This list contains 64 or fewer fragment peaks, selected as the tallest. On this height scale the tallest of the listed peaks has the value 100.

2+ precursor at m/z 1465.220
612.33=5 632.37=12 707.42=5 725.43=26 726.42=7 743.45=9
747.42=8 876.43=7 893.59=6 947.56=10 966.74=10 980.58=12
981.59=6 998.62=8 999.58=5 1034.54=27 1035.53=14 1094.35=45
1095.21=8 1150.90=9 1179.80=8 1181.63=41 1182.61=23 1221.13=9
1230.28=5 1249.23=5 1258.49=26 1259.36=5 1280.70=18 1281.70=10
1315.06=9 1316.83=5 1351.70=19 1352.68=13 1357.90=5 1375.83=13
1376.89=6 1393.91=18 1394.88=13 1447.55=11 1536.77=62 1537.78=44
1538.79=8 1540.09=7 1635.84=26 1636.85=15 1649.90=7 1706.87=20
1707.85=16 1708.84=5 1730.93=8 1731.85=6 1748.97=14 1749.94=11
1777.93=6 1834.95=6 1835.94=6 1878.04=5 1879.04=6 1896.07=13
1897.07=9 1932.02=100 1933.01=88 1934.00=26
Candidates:
* SDVLGTGLPASPGAAVGQAVFSAEDAEAWR	very high, 99%
Modifications: none
Calculated monoisotopic mass: 2928.4254 Da
Intensity explained: 88%
Backbone bonds with an ion: 18 of 29
From protein: pyruvate, phosphate dikinase (CHLRE_17g734548v5, A0A2K3CR97)
Protein positions: 471-500
Species: Chlamydomonas reinhardtii
Stretches of unproven order: S1-V3, G5-G7, P9-S11, G17-Q18, A26-R30
Peak identities:
ion	m/z
b7-H2O	612.33
y5	632.37
b8-H2O	725.43
b8	743.45
y6	747.42
y7	876.43
b10-H2O	893.59
y8	947.56
y19^2	966.74
b11-H2O	980.58
b11	998.62
b11 13C	999.58
y9	1034.54
y9 13C	1035.53
y22^2	1094.35
y23^2	1150.90
y10	1181.63
y10 13C	1182.61
y26-H2O^2	1249.23
y26^2	1258.49
y11	1280.70
y11 13C	1281.70
y27^2	1315.06
y12	1351.70
y12 13C	1352.68
b16-H2O	1375.83
b16-H2O 13C	1376.89
b16	1393.91
b16 13C	1394.88
y14	1536.77
y14 13C	1537.78
y15	1635.84
y15 13C	1636.85
b19	1649.90
y16	1706.87
y16 13C	1707.85
b20-H2O	1730.93
b20-H2O 13C	1731.85
b20	1748.97
b20 13C	1749.94
y17	1777.93
y18	1834.95
y18 13C	1835.94
b21-H2O	1878.04
b21	1896.07
b21 13C	1897.07
y19	1932.02
y19 13C	1933.01

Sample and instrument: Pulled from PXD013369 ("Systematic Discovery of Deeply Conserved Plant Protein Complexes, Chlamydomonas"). This one is from Chlamydomonas reinhardtii. Digestion of the proteins employed trypsin. Fragmentation = CID. Expect fragment mass errors of up to 0.5 m/z.